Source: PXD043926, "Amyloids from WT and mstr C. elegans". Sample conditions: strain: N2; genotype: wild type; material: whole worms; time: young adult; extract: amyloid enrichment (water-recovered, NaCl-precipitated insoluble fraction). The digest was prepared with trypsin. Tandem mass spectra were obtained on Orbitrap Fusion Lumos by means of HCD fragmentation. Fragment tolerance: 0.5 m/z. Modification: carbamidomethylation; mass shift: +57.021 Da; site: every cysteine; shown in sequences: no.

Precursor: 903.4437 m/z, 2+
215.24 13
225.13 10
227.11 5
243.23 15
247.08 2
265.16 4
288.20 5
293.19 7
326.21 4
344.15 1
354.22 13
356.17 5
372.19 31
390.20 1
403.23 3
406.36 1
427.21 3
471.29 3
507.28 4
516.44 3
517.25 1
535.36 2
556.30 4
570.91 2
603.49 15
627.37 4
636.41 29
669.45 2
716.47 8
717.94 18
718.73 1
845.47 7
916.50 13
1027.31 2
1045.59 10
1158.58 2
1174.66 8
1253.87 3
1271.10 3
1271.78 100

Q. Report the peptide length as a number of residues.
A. 15 residues in total.

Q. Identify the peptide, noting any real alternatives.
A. ELEYPEEAEISLDRL
Probability correct: 99%

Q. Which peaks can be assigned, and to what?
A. 288.20 = y2, 403.23 = y3, 516.44 = y4, 603.49 = y5, 716.47 = y6, 845.47 = y7, 916.50 = y8, 1045.59 = y9, 1174.66 = y10, 1271.78 = y11, 636.41 = y11(2+), 717.94 = y12(2+), 243.23 = b2, 372.19 = b3, 535.36 = b4, 627.37 = y11-H2O(2+), 225.13 = b2-H2O, 354.22 = b3-H2O, 215.24 = a2, 344.15 = a3, 507.28 = a4

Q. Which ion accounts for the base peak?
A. m/z 1271.78 is identified as y11, representing the last 11 residues (PEEAEISLDRL), charge 1+.

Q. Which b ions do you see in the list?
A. b2, b3 and b4.

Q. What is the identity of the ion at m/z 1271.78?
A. The peak at m/z 1271.78 is y11: the last 11 residues (PEEAEISLDRL), charge 1+.

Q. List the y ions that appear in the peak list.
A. y2, y3, y4, y5, y6, y7, y8, y9, y10, y11 and y12.